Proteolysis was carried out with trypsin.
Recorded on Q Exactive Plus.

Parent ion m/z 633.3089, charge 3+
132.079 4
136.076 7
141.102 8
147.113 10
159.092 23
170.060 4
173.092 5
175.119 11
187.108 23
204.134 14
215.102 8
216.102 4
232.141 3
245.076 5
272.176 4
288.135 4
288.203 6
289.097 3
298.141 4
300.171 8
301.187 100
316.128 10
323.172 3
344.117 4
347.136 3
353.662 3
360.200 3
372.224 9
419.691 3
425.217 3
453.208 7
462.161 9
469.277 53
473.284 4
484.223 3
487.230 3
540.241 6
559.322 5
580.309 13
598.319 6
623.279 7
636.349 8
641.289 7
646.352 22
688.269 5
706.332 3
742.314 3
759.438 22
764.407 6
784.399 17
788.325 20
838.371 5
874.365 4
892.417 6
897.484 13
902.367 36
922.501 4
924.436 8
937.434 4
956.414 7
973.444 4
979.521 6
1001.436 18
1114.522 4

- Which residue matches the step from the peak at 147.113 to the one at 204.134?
  Gap 57.021: glycine (G), residue mass 57.021.

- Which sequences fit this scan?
  DVTHSTM[Oxidation]NVLWEPAPGK
Reliability: 99%

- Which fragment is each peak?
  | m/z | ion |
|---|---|
| 147.113 | y1 |
| 204.134 | y2 |
| 301.187 | y3 |
| 372.224 | y4 |
| 469.277 | y5 |
| 598.319 | y6 |
| 784.399 | y7 |
| 897.484 | y8 |
| 215.102 | b2 |
| 453.208 | b4 |
| 540.241 | b5 |
| 641.289 | b6 |
| 788.325 | b7 |
| 902.367 | b8 |
| 1001.436 | b9 |
| 1114.522 | b10 |
| 580.309 | y6-H2O |
| 979.521 | y9-NH3 |
| 298.141 | b3-H2O |
| 623.279 | b6-H2O |
| 838.371 | b8-CH4SO |
| 937.434 | b9-CH4SO |
| 187.108 | a2 |
| 425.217 | a4 |
| 973.444 | a9 |
| 272.176 | internal-LW-CO |
| 288.135 | internal-WE-CO |
| 300.171 | internal-LW |
| 316.128 | internal-WE |
| 323.172 | internal-PAPG |
| 159.092 | imm. W |
Likely interfering peptide: DGNGYISAAELR [z=2] - y1 175.119, y2 288.203, b4 344.117, y5 559.322, y6 646.352, y7 759.438, y8 922.501